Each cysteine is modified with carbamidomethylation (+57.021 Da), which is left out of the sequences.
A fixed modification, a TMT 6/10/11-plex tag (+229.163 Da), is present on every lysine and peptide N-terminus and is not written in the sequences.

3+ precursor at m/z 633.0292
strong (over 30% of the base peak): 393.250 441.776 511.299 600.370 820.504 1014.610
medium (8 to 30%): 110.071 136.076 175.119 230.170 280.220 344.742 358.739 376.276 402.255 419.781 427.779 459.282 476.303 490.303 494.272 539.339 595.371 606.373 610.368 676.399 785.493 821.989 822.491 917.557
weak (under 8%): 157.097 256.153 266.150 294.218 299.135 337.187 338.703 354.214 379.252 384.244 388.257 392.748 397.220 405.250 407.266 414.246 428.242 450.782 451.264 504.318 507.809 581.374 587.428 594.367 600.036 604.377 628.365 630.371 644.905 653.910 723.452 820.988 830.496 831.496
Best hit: KES[+79.9663]PPPLVPPAAR (prob. 0.99)
Modifications: phosphorylation on S3; Elemental formula: C78[13C]8H144N19[15N]2O24P; Calculated mass: 1896.0640 Da; Matched intensity: 62%; Backbone bonds with an ion: 10 of 12; Measured neutral mass: 1896.066 Da; Residues whose order the peaks leave open: P10-A12
What each peak is:
| m/z | ion |
|---|---|
| 175.119 | y(1) |
| 230.170 | intact tag |
| 256.153 | y(5)^2 |
| 266.150 | internal PPA |
| 294.218 | b(1)^2 |
| 337.187 | internal PPAA |
| 358.739 | b(2)^2 |
| 393.250 | b(3)-H3PO4^2 |
| 397.220 | y(4)-NH3 |
| 405.250 | internal PPPL |
| 407.266 | internal PPLV |
| 414.246 | y(4) |
| 441.776 | b(4)-H3PO4^2 |
| 459.282 | y(9)^2 |
| 490.303 | b(5)-H3PO4^2 |
| 494.272 | y(5)-NH3 |
| 504.318 | internal PPPLV |
| 507.809 | y(10)^2 |
| 511.299 | y(5) |
| 587.428 | b(1) |
| 595.371 | b(7)-H3PO4^2 |
| 600.370 | precursor-H3PO4^3 |
| 610.368 | y(6) |
| 644.905 | b(8)-H3PO4^2 |
| 723.452 | y(7) |
| 785.493 | b(3)-H3PO4 |
| 820.504 | y(8) |
| 917.557 | y(9) |
| 1014.610 | y(10) |

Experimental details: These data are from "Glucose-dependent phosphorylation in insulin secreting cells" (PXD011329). This sample is of Rattus norvegicus origin. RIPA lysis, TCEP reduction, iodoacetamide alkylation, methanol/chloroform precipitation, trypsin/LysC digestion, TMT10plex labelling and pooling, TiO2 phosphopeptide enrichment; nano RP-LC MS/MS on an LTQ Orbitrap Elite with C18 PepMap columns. The proteins were cleaved with trypsin. MS used: LTQ Orbitrap Elite.